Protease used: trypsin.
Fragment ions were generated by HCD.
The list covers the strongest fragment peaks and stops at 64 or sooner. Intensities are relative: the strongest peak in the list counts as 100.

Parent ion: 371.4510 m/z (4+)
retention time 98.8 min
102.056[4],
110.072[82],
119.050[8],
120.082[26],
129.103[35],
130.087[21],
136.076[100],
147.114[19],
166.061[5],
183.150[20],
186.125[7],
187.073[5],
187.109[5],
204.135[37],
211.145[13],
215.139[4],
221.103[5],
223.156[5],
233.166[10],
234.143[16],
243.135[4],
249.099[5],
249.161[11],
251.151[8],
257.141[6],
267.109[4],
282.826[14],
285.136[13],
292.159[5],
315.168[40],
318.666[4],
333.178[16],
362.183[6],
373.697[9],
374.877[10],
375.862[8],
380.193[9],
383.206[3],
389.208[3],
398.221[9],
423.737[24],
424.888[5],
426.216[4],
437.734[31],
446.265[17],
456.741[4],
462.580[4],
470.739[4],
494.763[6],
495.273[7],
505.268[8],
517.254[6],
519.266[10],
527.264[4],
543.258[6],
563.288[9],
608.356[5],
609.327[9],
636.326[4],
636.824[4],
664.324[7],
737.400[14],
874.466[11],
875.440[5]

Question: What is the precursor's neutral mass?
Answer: That works out to 1481.775 Da: (m/z − 1.00728) × 4.

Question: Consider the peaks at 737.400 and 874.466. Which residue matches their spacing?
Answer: The peaks are 137.066 apart, matching histidine (H) with residue mass 137.059.

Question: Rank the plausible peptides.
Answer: PLFHLEHYIEGK, almost certain

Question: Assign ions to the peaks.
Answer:
m/z 102.056: imm E
m/z 110.072: imm H
m/z 120.082: imm F
m/z 129.103: y1-H2O+
m/z 130.087: y1-NH3+
m/z 136.076: imm Y
m/z 147.114: y1+
m/z 183.150: a2+
m/z 186.125: y2-H2O+
m/z 187.073: internal-EG
m/z 187.109: y2-NH3+
m/z 204.135: y2+
m/z 211.145: b2+
m/z 215.139: internal-LE-CO
m/z 223.156: internal-HL-CO
m/z 243.135: internal-LE
m/z 249.099: internal-EH-H2O
m/z 251.151: internal-HL
m/z 257.141: internal-FH-CO
m/z 267.109: internal-EH
m/z 285.136: internal-FH
m/z 292.159: b7+++
m/z 315.168: y3-H2O+
m/z 333.178: y3+
m/z 362.183: internal-HLE-H2O
m/z 373.697: y6++
m/z 375.862: y9+++
m/z 380.193: internal-HLE
m/z 398.221: internal-LFH
m/z 424.888: y10+++
m/z 437.734: b7++
m/z 446.265: y4+
m/z 462.580: y11+++
m/z 494.763: y8++
m/z 495.273: b4+
m/z 517.254: internal-HLEH
m/z 519.266: b8++
m/z 527.264: internal-FHLE
m/z 543.258: internal-LEHY
m/z 563.288: y9++
m/z 608.356: b5+
m/z 609.327: y5+
m/z 636.824: y10++
m/z 737.400: b6+
m/z 874.466: b7+

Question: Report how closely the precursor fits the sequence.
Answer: From the calculated m/z, 371.4490, an error of +5.5 ppm follows.

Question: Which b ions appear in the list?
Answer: b2, b4, b5, b6, b7 and b8.